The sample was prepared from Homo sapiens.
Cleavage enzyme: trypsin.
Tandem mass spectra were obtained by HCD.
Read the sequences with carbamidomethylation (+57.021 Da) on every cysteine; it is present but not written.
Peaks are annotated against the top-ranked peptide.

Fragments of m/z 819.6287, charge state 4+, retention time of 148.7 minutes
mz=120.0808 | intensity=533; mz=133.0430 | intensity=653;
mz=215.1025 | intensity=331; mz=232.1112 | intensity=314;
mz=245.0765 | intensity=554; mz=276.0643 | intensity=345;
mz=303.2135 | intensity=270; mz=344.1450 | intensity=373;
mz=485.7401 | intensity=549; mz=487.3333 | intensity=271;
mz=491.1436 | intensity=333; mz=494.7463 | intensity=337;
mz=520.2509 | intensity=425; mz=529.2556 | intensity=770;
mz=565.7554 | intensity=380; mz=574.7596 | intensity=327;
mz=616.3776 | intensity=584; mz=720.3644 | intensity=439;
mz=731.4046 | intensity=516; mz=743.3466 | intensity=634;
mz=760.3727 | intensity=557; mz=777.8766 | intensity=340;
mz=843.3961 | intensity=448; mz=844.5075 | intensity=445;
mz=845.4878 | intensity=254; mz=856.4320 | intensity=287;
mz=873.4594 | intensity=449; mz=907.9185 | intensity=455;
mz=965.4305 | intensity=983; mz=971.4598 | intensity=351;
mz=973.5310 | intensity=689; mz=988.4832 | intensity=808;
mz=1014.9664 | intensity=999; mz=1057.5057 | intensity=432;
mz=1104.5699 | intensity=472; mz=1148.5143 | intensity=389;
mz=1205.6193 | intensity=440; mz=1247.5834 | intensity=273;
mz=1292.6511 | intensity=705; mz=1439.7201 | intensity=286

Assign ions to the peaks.
y(2) (303.2135); y(4) (487.3333); y(5) (616.3776); y(6) (731.4046); y(8) (973.5310); y(9) (1104.5699); y(10) (1205.6193); y(11) (1292.6511); y(12) (1439.7201); y(12)++ (720.3644); y(13)++ (777.8766); y(14)++ (843.3961); y(15)++ (907.9185); y(16)++ (965.4305); y(17)++ (1014.9664); b(6) (760.3727); b(7) (873.4594); b(8) (988.4832); b(8)++ (494.7463); b(9) (1148.5143); b(9)++ (574.7596); b(10) (1247.5834); b(4)-NH3 (529.2556); b(6)-NH3 (743.3466); b(7)-NH3 (856.4320); b(8)-NH3 (971.4598); b(8)-H2O++ (485.7401); b(9)-H2O++ (565.7554); internal DV (215.1025); internal DE (245.0765); internal DC (276.0643); internal VDE (344.1450); internal DEMD (491.1436); imm F (120.0808); imm C(cam) (133.0430)

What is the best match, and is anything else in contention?
QFNRDVLDCVVDEMDFSTMELDEALRK
Assignment confidence: 99%

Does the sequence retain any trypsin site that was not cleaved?
The sequence shows 2: after R4 and R26.

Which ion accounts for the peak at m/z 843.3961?
That's y(14)++ at m/z 843.3961, in other words the last 14 residues (MDFSTMELDEALRK), charge 2+.

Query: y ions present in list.
y2, y4, y5, y6, y8, y9, y10, y11, y12, y13, y14, y15, y16 and y17.